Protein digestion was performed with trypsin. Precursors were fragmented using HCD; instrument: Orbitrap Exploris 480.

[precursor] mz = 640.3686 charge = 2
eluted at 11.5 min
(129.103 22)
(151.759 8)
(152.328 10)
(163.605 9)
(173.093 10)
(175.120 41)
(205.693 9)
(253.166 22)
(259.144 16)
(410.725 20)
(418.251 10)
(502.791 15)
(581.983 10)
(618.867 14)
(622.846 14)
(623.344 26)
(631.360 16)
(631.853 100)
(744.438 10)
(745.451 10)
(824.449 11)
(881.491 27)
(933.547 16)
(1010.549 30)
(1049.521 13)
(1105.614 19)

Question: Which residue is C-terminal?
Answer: Arginine (R).

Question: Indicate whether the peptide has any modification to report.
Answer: No, none.

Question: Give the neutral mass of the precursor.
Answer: Computed: 1278.723 Da. Method: (m/z − 1.00728) × 2.

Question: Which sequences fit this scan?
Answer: LREHANVLATR - confident, 99%

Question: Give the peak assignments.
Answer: {"173.093": "internal AT", "175.120": "y1+", "253.166": "b2-NH3+", "259.144": "y2-NH3+", "410.725": "b7++", "502.791": "b9++", "631.360": "precursor-H2O++", "631.853": "precursor-NH3++", "744.438": "y7+", "881.491": "y8+", "1010.549": "y9+", "1105.614": "b10+"}

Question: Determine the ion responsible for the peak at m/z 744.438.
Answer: What appears at m/z 744.438 is y7+, namely the last 7 residues (ANVLATR), charge 1+.

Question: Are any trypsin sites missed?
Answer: The enzyme failed to cut after R2, giving a count of 1.

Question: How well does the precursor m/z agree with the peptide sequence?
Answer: The calculated m/z comes out at 640.3651, for an error of +5.5 ppm.